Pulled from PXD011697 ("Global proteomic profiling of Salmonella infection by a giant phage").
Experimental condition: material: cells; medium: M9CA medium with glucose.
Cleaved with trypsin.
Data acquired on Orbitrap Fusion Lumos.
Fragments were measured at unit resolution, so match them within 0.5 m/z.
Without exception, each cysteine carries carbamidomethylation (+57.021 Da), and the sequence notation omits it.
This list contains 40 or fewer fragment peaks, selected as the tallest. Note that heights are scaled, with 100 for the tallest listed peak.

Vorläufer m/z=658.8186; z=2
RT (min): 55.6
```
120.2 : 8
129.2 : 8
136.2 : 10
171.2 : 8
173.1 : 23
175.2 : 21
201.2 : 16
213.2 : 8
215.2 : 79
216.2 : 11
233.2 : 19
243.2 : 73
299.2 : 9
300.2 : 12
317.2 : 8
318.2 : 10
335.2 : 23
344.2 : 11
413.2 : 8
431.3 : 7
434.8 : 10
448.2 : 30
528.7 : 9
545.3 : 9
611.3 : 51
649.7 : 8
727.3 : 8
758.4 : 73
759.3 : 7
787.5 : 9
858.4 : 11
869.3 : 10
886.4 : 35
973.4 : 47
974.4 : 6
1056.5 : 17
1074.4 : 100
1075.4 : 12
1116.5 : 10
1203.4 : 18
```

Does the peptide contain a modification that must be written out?
No reportable modification.

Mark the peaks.
120.2 = imm. F | 136.2 = imm. Y | 175.2 = y1 | 215.2 = a2 | 243.2 = b2 | 317.2 = y2-H2O | 318.2 = y2-NH3 | 335.2 = y2 | 344.2 = b3 | 413.2 = b4-H2O | 448.2 = y3 | 528.7 = y8-H2O^2 | 611.3 = y4 | 649.7 = p-H2O^2 | 758.4 = y5 | 759.3 = y5 iso1 | 869.3 = b7 or y6-NH3 | 886.4 = y6 | 973.4 = y7 | 974.4 = y7 iso1 | 1056.5 = y8-H2O | 1074.4 = y8 | 1075.4 = y8 iso1 | 1203.4 = y9

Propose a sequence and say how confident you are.
IETSQFYLCR [0.99]

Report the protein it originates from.
Putative virion structural protein 1 (SPN3US_0045, G5DED8), residues 287 to 296.